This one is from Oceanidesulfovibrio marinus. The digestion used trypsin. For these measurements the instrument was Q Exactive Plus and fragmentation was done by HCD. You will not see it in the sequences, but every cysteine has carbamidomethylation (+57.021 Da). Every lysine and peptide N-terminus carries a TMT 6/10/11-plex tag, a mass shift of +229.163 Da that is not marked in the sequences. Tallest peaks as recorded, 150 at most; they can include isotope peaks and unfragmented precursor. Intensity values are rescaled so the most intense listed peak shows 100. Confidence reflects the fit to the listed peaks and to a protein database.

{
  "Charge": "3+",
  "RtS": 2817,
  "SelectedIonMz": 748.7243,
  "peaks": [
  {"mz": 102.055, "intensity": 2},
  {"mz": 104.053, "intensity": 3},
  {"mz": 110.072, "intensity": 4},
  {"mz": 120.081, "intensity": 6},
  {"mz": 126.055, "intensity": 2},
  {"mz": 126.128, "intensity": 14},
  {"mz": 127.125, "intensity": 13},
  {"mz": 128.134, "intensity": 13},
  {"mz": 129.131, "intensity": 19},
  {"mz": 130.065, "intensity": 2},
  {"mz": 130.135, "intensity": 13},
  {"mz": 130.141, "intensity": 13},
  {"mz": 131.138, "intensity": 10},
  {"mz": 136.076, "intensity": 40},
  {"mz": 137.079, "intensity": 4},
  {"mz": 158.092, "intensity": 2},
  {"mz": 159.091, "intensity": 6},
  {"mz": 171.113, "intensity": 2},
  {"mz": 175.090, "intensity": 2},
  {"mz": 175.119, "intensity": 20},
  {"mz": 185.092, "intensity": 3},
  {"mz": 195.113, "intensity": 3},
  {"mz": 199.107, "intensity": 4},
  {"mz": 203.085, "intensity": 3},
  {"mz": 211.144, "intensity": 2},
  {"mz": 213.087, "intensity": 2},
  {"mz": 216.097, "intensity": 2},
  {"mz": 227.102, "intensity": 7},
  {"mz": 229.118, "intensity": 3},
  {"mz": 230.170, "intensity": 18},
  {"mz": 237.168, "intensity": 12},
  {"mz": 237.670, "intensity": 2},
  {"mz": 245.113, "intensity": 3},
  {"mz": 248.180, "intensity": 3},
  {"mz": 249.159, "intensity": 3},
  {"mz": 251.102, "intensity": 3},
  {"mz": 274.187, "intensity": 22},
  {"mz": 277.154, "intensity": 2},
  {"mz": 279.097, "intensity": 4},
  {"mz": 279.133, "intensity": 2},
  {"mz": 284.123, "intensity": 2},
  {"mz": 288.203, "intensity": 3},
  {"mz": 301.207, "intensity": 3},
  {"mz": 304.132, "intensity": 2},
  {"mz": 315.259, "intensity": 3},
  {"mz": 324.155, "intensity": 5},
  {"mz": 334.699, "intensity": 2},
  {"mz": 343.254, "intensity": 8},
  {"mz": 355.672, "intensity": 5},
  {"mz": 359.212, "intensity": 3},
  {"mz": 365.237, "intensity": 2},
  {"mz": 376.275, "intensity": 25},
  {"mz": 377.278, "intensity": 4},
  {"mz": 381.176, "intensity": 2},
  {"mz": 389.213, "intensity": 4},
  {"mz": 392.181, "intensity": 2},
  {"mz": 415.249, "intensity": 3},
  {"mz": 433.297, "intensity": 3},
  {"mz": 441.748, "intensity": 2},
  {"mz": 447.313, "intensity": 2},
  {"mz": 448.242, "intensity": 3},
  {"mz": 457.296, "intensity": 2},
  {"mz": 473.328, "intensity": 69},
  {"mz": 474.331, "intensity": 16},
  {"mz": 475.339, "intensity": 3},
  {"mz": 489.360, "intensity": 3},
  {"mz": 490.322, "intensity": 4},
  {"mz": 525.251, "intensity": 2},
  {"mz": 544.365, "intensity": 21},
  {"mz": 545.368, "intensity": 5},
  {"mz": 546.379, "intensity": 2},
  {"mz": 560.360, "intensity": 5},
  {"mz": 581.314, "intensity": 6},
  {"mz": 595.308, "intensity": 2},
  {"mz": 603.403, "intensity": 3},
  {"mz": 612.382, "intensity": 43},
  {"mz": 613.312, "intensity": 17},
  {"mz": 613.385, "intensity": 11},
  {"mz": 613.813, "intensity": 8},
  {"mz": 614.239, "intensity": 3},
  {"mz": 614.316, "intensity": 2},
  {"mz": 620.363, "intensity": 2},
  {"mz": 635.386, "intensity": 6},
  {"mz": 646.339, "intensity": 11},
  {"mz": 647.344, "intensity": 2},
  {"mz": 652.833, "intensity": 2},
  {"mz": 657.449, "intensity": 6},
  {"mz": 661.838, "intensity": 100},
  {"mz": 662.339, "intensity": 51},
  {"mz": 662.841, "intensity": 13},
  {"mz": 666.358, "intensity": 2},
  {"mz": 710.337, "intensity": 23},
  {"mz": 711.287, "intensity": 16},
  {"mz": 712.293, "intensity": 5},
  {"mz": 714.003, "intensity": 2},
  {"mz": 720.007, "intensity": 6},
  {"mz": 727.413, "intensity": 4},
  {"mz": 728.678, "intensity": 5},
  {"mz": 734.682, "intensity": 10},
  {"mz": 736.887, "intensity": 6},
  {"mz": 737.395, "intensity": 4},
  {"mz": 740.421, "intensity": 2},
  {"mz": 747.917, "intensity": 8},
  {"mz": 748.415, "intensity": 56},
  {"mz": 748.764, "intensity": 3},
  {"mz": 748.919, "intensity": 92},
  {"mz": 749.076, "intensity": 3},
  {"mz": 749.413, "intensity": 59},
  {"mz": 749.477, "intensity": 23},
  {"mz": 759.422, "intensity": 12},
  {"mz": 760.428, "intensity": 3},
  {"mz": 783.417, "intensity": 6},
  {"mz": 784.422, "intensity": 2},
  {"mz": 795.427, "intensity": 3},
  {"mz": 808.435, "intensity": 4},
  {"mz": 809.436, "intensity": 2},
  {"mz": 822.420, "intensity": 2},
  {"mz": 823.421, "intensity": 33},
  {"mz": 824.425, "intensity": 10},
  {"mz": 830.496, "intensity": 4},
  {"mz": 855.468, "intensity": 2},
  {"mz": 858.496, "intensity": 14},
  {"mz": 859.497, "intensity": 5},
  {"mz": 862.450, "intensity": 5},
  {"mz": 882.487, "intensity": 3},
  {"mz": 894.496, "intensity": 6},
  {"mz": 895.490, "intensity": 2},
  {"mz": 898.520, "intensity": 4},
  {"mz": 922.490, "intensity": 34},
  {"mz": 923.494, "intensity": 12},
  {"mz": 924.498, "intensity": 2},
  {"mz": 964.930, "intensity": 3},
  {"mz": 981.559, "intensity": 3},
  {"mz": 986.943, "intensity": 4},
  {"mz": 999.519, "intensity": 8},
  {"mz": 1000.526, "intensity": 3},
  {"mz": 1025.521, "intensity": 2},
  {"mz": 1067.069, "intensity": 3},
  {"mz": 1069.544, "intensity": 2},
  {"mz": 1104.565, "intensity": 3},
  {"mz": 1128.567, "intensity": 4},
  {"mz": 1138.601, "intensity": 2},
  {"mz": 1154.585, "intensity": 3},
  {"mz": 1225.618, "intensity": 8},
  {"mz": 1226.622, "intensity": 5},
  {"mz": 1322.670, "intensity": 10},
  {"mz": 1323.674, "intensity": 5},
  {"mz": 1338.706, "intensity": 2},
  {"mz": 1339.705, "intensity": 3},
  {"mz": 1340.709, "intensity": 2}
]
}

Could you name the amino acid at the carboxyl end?
Arginine, R.

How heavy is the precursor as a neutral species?
2243.151 Da, where the mass equals 3 times (m/z − 1.00728).

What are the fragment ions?
y12²⁺ at 661.838; y12²⁺ iso1 at 662.339; y5 at 612.382; b6 at 922.490; b5 at 823.421; b4 at 710.337; y1 at 175.119; tag reporter at 129.131; cleaved tag at 230.170; y11²⁺ at 613.312; b6-CH4SO at 858.496; tag reporter at 126.128; tag reporter at 130.141; tag reporter at 130.135; tag reporter at 127.125; tag reporter at 128.134; y12²⁺ iso2 at 662.841; b6 iso1 at 923.494; b5-CH4SO at 759.422; y5 iso1 at 613.385; b4-CH4SO at 646.339; b5 iso1 at 824.425; tag reporter at 131.138; y12 at 1322.670; y11 at 1225.618; y11²⁺ iso1 at 613.813; y9 at 999.519; imm. F at 120.081; a6 at 894.496; y12 iso1 at 1323.674; internal-PPE at 324.155; b6-CH4SO iso1 at 859.497; y11 iso1 at 1226.622; y10 at 1128.567; y6 at 727.413; b2 at 448.242; b5-CH4SO iso1 at 760.428; y2 at 288.203; internal-PEGSQD at 614.239; b1 at 301.207; y9 iso1 at 1000.526; a5 at 795.427; imm. M at 104.053; b6 iso2 at 924.498; b4-CH4SO iso1 at 647.344; y12-H2O²⁺ at 652.833; internal-PEG at 284.123; y11²⁺ iso2 at 614.316; internal-PPEG at 381.176; y1-NH3 at 158.092; b3 at 595.308; imm. E at 102.055; y7 at 855.468

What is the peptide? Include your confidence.
AM[Oxidation]FDLVPPEGSQDPINIR (firm)